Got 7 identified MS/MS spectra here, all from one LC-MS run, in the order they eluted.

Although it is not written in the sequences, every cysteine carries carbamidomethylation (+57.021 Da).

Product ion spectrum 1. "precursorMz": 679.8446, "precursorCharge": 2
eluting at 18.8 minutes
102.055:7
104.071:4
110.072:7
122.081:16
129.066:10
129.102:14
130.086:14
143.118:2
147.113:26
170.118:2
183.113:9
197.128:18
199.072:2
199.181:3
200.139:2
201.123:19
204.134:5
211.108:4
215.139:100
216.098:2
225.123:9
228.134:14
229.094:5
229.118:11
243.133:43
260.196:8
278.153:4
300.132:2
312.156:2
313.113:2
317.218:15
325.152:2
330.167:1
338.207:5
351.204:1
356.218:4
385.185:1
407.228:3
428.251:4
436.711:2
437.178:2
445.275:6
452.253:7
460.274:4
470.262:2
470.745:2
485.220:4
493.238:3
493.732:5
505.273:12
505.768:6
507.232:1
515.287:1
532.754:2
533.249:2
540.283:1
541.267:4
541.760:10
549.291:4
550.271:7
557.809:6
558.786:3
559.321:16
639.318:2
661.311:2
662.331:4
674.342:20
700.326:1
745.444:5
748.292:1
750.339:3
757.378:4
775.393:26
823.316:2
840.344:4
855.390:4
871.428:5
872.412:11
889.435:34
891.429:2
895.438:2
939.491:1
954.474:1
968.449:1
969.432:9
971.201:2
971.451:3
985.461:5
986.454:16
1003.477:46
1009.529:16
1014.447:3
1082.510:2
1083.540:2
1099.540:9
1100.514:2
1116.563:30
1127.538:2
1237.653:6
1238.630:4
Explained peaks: 147.113: y1 +K, 260.196: y2 +I, 317.218: y3 +G, 445.275: y4 +Q, 559.321: y5 +N, 674.342: y6 +D, 775.393: y7 +T, 889.435: y8 +N, 1003.477: y9 +N, 1116.563: y10 +L, 558.786: y10^2+, 243.133: b2 +EI, 356.218: b3 +L, 470.262: b4 +N, 129.102: y1-H2O, 130.086: y1-NH3, 428.251: y4-NH3, 757.378: y7-H2O, 871.428: y8-H2O, 872.412: y8-NH3, 436.711: y8-NH3^2+, 985.461: y9-H2O, 986.454: y9-NH3, 493.238: y9-H2O^2+, 493.732: y9-NH3^2+, 1099.540: y10-NH3, 550.271: y10-NH3^2+, 225.123: b2-H2O, 338.207: b3-H2O, 452.253: b4-H2O, 102.055: a1, 215.139: a2, 200.139: internal LN-CO, 216.098: internal NT, 228.134: internal LN, 229.094: internal NN, 300.132: internal NQG
Ranking:
1. EILNNTDNQGIK (highly likely, 90%)
PTMs: none
Monoisotopic mass: 1357.6838 Da
Protein's organism: Homo sapiens

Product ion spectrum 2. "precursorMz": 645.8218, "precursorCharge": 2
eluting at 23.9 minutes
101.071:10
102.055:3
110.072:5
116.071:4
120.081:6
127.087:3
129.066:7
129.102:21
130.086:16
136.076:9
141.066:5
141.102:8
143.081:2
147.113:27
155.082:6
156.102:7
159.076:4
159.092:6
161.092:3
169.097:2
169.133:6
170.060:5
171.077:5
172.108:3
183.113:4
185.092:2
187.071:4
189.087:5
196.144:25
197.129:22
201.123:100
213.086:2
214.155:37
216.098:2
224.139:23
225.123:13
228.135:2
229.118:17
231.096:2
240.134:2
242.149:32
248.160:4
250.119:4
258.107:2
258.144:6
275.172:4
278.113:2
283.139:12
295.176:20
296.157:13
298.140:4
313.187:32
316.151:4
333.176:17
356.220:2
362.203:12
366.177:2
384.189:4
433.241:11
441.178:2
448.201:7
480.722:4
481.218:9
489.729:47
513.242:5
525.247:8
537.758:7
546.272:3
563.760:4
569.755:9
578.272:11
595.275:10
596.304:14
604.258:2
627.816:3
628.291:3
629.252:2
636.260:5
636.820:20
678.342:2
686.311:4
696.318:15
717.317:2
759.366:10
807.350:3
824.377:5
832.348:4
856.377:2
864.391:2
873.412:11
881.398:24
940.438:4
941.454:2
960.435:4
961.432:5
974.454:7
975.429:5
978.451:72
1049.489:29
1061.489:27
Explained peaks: 147.113: y1 +K, 333.176: y3 +GE, 448.201: y4 +D, 595.275: y5 +F, 696.318: y6 +T, 824.377: y7 +Q, 881.398: y8 +G, 978.451: y9 +P, 489.729: y9^2+, 1049.489: y10 +A, 525.247: y10^2+, 242.149: b2 +QL, 313.187: b3 +A, 129.102: y1-H2O, 130.086: y1-NH3, 258.144: y2-H2O, 316.151: y3-NH3, 807.350: y7-NH3, 960.435: y9-H2O, 961.432: y9-NH3, 480.722: y9-H2O^2+, 481.218: y9-NH3^2+, 224.139: b2-H2O, 225.123: b2-NH3, 295.176: b3-H2O, 296.157: b3-NH3, 101.071: a1, 214.155: a2, 636.820: p-H2O^2+, 127.087: internal PG-CO, 141.102: internal AP-CO, 155.082: internal PG, 159.076: internal GE-CO, 169.097: internal AP, 187.071: internal GE, 283.139: internal PGQ, 384.189: internal PGQT, 102.055: immonium E, 120.081: immonium F
Ranking:
1. QLAPGQTFDGEK (almost certain, 99%)
PTMs: none
Monoisotopic mass: 1289.6252 Da
Protein's organism: Homo sapiens

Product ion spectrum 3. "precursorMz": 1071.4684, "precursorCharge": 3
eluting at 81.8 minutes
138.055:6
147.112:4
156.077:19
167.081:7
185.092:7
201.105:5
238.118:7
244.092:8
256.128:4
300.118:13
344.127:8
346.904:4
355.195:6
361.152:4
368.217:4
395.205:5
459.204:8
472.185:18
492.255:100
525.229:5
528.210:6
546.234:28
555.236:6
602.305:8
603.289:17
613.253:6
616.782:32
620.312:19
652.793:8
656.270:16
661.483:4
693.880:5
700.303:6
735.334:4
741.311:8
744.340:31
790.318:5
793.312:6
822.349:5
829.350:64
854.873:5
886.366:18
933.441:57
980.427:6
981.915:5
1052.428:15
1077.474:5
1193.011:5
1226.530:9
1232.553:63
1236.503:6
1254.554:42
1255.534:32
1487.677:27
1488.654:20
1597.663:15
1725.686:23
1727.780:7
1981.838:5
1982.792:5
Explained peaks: 156.077: y1 +H, 395.205: y4 +PAA, 492.255: y5 +P, 620.312: y6 +Q, 735.334: y7 +D, 933.441: y9 +PT, 1232.553: y12 +PSD, 616.782: y12^2+, 1487.677: y15 +PSA, 744.340: y15^2+, 459.204: b3 +[+42.0106]-MER, 546.234: b4 +S, 700.303: b6 +PG, 829.350: b7 +E, 886.366: b8 +G, 1254.554: b12, 1597.663: b15 +PMD, 603.289: y6-NH3, 790.318: b15-H2O^2+, 981.915: b19-H2O^2+, 167.081: internal SP-H2O, 185.092: internal SP, 238.118: internal PSA-H2O, 244.092: internal DQ, 256.128: internal PSA, 300.118: internal PSD, 344.127: internal PMD, 472.185: internal PMDQ, 525.229: internal PGEGPS, 528.210: internal PSPMD, 555.236: internal PSAPSD, 656.270: internal PSPMDQ
Ranking:
1. [+42.0106]-MERSPGEGPSPSPMDQPSAPSDPTDQPPAAH (almost certain, 99%)
PTMs: acetylation on the N-terminus
Monoisotopic mass: 3211.3823 Da
Protein's organism: Homo sapiens

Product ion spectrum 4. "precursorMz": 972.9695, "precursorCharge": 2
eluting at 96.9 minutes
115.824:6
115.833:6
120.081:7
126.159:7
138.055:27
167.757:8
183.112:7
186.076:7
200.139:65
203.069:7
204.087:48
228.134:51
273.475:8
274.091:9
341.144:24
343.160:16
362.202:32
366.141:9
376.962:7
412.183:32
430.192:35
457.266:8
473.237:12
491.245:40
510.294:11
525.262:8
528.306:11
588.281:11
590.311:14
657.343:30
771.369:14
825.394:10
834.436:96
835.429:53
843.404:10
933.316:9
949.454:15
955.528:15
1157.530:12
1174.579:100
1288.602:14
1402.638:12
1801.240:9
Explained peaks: 362.202: y3 +NTK, 491.245: y4 +E, 590.311: y5 +V, 834.436: y7 +PF, 949.454: y8 +D, 1174.579: y10 +PQ, 1288.602: y11 +N, 1402.638: y12 +N, 228.134: b2 +NI, 343.160: b3 +D, 430.192: b4 +S, 771.369: b7 +LNN, 473.237: y4-H2O, 1157.530: y10-NH3, 412.183: b4-H2O, 525.262: b5-H2O, 200.139: a2, 341.144: internal PQD, 120.081: immonium F
Ranking:
1. NIDSLNNPQDPFVENTK (almost certain, 99%)
PTMs: none
Monoisotopic mass: 1943.9225 Da
Protein's organism: Homo sapiens

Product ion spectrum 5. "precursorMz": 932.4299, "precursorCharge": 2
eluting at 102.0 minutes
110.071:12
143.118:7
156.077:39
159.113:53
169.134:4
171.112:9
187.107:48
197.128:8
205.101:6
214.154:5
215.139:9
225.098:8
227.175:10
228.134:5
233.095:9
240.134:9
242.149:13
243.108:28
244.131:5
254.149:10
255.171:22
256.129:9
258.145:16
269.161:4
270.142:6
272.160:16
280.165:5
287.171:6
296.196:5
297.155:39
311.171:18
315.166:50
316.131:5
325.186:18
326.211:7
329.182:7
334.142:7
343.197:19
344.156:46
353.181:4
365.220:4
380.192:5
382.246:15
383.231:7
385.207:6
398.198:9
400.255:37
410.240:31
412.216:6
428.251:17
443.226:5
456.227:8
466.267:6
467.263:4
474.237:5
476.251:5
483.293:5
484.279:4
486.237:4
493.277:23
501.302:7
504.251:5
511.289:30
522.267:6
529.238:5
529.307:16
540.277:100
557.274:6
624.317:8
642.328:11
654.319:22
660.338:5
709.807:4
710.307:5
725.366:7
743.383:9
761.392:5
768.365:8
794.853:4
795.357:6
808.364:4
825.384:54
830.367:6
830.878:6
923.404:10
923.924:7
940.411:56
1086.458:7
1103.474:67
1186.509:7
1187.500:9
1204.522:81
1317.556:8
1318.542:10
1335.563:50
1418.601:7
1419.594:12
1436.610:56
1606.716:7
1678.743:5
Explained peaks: 156.077: y1 +H, 243.108: y2 +S, 344.156: y3 +T, 443.226: y4 +V, 540.277: y5 +P, 654.319: y6 +N, 768.365: y7 +N, 825.384: y8 +G, 940.411: y9 +D, 1103.474: y10 +Y, 1204.522: y11 +T, 1335.563: y12 +M, 1436.610: y13 +T, 1606.716: y15 +GL, 187.107: b2 +SV, 258.145: b3 +A, 315.166: b4 +G, 428.251: b5 +L, 660.338: b7 +TM, 761.392: b8 +T, 225.098: y2-H2O, 522.267: y5-H2O, 808.364: y8-NH3, 1186.509: y11-H2O, 1187.500: y11-NH3, 1317.556: y12-H2O, 1318.542: y12-NH3, 1418.601: y13-H2O, 1419.594: y13-NH3, 709.807: y13-H2O^2+, 794.853: y15-H2O^2+, 830.367: y16-H2O^2+, 240.134: b3-H2O, 297.155: b4-H2O, 410.240: b5-H2O, 511.289: b6-H2O, 642.328: b7-H2O, 159.113: a2, 287.171: a4, 400.255: a5, 923.924: p-NH3^2+, 143.118: internal VA-CO, 169.134: internal PV-CO, 171.112: internal VA, 197.128: internal PV, 205.101: internal TM-CO, 215.139: internal LT, 228.134: internal VAG, 233.095: internal TM, 242.149: internal AGL, 254.149: internal GLT-H2O, 272.160: internal GLT, 311.171: internal NPV, 316.131: internal TMT-H2O, 334.142: internal TMT, 343.197: internal AGLT, 385.207: internal PVTS, 412.216: internal NPVT, 110.071: immonium H, 710.307: y13-H2O^2+ iso1, 795.357: y15-H2O^2+ iso1
Ranking:
1. SVAGLTMTYDGNNPVTSH (almost certain, 99%)
PTMs: none
Monoisotopic mass: 1862.8469 Da
Protein's organism: Homo sapiens

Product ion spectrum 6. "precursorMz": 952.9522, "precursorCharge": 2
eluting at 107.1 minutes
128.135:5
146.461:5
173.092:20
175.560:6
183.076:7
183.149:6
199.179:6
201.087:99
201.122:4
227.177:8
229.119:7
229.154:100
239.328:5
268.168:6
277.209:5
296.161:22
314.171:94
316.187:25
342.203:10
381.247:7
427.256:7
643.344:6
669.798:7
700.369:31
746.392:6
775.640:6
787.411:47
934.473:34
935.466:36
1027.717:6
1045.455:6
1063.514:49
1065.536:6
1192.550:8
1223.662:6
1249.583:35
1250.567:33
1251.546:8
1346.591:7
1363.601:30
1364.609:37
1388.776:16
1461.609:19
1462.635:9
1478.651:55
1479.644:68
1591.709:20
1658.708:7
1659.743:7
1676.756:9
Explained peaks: 229.154: y2 +PI, 316.187: y3 +S, 643.344: y6 +RGN, 700.369: y7 +G, 787.411: y8 +S, 934.473: y9 +F, 1063.514: y10 +E, 1192.550: y11 +E, 1249.583: y12 +G, 1363.601: y13 +N, 1478.651: y14 +D, 1591.709: y15 +I, 201.087: b2 +EA, 314.171: b3 +L, 427.256: b4 +I, 1676.756: b16, 1346.591: y13-NH3, 1461.609: y14-NH3, 183.076: b2-H2O, 296.161: b3-H2O, 1658.708: b16-H2O, 1659.743: b16-NH3, 173.092: a2, 199.179: internal LI-CO, 201.122: internal ID-CO, 227.177: internal LI, 229.119: internal ID, 342.203: internal LID, 1364.609: y13 iso1, 1479.644: y14 iso1
Ranking:
1. EALIDNGEEFSGRGNSPI (almost certain, 99%)
PTMs: none
Monoisotopic mass: 1903.8912 Da
Protein's organism: Homo sapiens

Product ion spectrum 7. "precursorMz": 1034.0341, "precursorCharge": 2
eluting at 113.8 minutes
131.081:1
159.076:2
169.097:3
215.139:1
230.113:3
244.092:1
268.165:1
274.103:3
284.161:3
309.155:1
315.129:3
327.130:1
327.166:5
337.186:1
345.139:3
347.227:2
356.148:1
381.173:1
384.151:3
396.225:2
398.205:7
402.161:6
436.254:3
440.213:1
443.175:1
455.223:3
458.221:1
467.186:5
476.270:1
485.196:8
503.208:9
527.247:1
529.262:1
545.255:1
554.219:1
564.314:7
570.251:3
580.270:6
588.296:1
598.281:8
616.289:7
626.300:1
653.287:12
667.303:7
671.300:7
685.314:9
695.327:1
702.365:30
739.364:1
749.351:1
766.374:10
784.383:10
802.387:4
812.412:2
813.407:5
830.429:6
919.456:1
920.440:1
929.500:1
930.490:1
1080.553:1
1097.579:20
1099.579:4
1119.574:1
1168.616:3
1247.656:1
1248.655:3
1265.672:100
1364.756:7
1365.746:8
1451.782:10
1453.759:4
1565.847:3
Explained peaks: 347.227: y3 +SLK, 476.270: y4 +E, 702.365: y6 +PE, 830.429: y7 +Q, 929.500: y8 +V, 1097.579: y10 +PA, 1168.616: y11 +A, 1265.672: y12 +P, 1451.782: y14 +SV, 159.076: b2 +SA, 230.113: b3 +A, 402.161: b5 +GD, 503.208: b6 +T, 616.289: b7 +L, 802.387: b9 +SV, 812.412: y7-H2O, 1080.553: y10-NH3, 1247.656: y12-H2O, 1248.655: y12-NH3, 384.151: b5-H2O, 485.196: b6-H2O, 598.281: b7-H2O, 685.314: b8-H2O, 784.383: b9-H2O, 131.081: a2, 588.296: a7, 169.097: internal PA, 215.139: internal TL, 244.092: internal AGD, 268.165: internal VPA, 274.103: internal GDT, 284.161: internal SVP, 315.129: internal AAGD, 337.186: internal PAPA, 345.139: internal AGDT, 396.225: internal PAVQ, 436.254: internal PAPAV, 443.175: internal PEES, 564.314: internal PAPAVQ
Ranking:
1. SAAGDTLSVPAPAVQPEESLK (almost certain, 98%)
PTMs: none
Monoisotopic mass: 2066.0532 Da
Protein's organism: Homo sapiens

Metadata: Species: Homo sapiens. The sample: method: Q Exactive, LC-MS/MS. Tandem mass spectra were obtained by HCD.